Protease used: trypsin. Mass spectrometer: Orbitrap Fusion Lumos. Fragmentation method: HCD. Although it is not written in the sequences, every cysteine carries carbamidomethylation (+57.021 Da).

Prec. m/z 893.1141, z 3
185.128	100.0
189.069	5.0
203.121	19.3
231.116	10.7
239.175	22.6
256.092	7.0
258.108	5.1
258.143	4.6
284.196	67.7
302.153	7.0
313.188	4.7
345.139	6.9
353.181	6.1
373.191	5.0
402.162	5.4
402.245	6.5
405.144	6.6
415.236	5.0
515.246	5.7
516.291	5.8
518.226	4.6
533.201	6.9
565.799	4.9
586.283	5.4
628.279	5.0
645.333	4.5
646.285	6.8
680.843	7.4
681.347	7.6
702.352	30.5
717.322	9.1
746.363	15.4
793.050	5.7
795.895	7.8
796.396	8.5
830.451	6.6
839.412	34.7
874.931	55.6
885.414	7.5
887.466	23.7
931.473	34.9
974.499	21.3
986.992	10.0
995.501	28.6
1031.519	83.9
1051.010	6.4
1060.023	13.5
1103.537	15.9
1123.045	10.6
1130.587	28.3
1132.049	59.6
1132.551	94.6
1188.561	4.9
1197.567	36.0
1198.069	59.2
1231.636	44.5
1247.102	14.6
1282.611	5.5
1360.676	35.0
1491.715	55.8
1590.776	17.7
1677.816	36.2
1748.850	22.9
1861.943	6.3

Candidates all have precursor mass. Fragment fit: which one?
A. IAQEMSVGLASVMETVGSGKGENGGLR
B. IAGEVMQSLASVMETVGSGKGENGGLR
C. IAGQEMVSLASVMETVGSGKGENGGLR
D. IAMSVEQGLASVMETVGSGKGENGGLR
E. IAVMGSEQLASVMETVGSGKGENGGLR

Final answer: E, IAVMGSEQLASVMETVGSGKGENGGLR.

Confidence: 99%
Ions assigned:
b2: 185.128
internal MG: 189.069
internal VM-CO: 203.121
internal VM: 231.116
internal EQ: 258.108
internal ASV: 258.143
b3: 284.196
internal AVM: 302.153
internal QLA: 313.188
internal SEQ: 345.139
internal GSEQ: 402.162
y4: 402.245
internal MGSE: 405.144
b4: 415.236
y5: 516.291
y12++: 565.799
y6: 645.333
y14++: 680.843
y14++ isotope: 681.347
y7: 702.352
y15++: 746.363
y16++: 795.895
y16++ isotope: 796.396
y8: 830.451
y17++: 839.412
y18++: 874.931
y9: 887.466
y19++: 931.473
y10: 974.499
y20-NH3++: 986.992
y20++: 995.501
y11: 1031.519
y21-H2O++: 1051.010
y21++: 1060.023
y22++: 1103.537
y23-H2O++: 1123.045
y12: 1130.587
y23++: 1132.049
y23++ isotope: 1132.551
y24-H2O++: 1188.561
y24++: 1197.567
y24++ isotope: 1198.069
y13: 1231.636
y25++: 1247.102
y26++: 1282.611
y14: 1360.676
y15: 1491.715
y16: 1590.776
y17: 1677.816
y18: 1748.850
y19: 1861.943